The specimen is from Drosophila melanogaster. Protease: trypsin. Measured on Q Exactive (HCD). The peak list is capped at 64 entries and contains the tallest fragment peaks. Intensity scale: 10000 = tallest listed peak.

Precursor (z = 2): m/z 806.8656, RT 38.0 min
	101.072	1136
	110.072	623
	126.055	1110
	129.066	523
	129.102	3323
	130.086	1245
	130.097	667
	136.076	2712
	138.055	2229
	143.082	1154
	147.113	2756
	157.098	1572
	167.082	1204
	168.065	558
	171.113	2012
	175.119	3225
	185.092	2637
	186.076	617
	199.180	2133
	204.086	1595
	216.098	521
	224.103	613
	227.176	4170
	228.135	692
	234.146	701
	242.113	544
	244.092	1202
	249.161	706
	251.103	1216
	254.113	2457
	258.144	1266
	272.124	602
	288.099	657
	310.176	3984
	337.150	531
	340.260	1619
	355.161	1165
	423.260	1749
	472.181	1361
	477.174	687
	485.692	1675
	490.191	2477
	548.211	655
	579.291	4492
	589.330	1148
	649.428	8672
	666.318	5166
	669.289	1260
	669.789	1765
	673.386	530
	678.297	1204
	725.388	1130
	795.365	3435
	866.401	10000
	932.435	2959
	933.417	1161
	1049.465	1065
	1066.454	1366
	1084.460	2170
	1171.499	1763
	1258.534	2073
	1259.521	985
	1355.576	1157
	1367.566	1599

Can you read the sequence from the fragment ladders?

Converting the precursor at m/z 806.8656 (2+) to neutral mass gives 1611.717 Da.

y ladder, starting at 19.018 for water plus a proton, read from the C-terminus:
y1 175.119: +156.101 = R
y ion 579.291: +404.172 = an unassigned stretch
y ion 666.318: +87.027 = S
y ion 795.365: +129.047 = E
y ion 866.401: +71.036 = A
y ion 1084.460: +218.059 = a gap that could be A + M(+15.99), or M + S
y ion 1171.499: +87.039 = S
y ion 1258.534: +87.035 = S
y ion 1355.576: +97.042 = P
MH+ exceeds the last y ion by 257.15, corresponding to a gap that could be E + K, or R + T

We read the b series from the N-terminus, starting from a proton (1.007):
b2 171.113: +170.106 = a gap that could be A + V, or G + L/I
b3 258.144: +87.031 = S

So far the sequence reads [170.106]SPSS[218.059]AES[404.172]R, with masses in place of the unread parts.

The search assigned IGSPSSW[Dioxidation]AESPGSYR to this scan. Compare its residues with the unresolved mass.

- IG: calculated 170.106, observed 170.106
- W[Dioxidation]: calculated 218.069, observed 218.059
- PGSY: calculated 404.170, observed 404.172
Its calculated mass is 1611.717 Da, and the precursor gives 1611.717.

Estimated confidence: 90%
Identified fragments:
m/z 136.08: immonium Y
m/z 171.11: b(2)+
m/z 175.12: y(1)+
m/z 224.10: GSP-H2O internal
m/z 242.11: GSP internal
m/z 254.11: SPS-H2O internal
m/z 258.14: b(3)+
m/z 272.12: SPS internal
m/z 490.19: PSSW[Dioxidation] internal
m/z 579.29: y(5)+
m/z 666.32: y(6)+
m/z 669.29: y(12)-H2O++
m/z 669.79: y(12)-NH3++
m/z 678.30: y(12)++
m/z 795.37: y(7)+
m/z 866.40: y(8)+
m/z 1066.45: y(9)-H2O+
m/z 1084.46: y(9)+
m/z 1171.50: y(10)+
m/z 1258.53: y(11)+
m/z 1355.58: y(12)+